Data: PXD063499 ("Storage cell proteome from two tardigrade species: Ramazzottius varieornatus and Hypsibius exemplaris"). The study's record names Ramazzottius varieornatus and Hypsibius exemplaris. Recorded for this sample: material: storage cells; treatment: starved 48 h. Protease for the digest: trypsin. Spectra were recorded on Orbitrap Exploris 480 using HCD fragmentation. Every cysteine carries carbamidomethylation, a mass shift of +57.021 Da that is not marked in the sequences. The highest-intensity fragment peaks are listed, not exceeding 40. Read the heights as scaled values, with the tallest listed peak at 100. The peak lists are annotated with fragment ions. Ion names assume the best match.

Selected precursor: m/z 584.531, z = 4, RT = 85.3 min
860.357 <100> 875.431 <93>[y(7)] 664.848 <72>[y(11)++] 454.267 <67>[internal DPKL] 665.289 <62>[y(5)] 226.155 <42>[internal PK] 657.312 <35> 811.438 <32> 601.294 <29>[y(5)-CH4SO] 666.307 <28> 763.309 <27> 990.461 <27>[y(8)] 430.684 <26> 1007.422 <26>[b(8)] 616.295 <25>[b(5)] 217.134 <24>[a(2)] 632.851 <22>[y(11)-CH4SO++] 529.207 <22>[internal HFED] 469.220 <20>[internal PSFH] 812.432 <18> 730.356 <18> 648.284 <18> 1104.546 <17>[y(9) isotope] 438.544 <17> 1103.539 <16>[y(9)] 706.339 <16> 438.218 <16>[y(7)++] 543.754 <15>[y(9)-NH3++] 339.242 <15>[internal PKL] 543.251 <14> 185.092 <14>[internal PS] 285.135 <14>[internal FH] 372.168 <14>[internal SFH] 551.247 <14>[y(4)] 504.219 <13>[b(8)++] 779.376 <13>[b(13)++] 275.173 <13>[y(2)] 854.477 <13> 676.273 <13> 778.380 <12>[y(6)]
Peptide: FPSFHFEDPKLDPINM(ox)EQK
Confidence: 99%
Monoisotopic mass: 2334.0991 Da
Matched intensity: 66%
Bonds covered: 9 of 18
Protein's organism: Ramazzottius varieornatus
Residues the ladder does not order: F1-H5, F6-D8, P9-K10, M16-E17, Q18-K19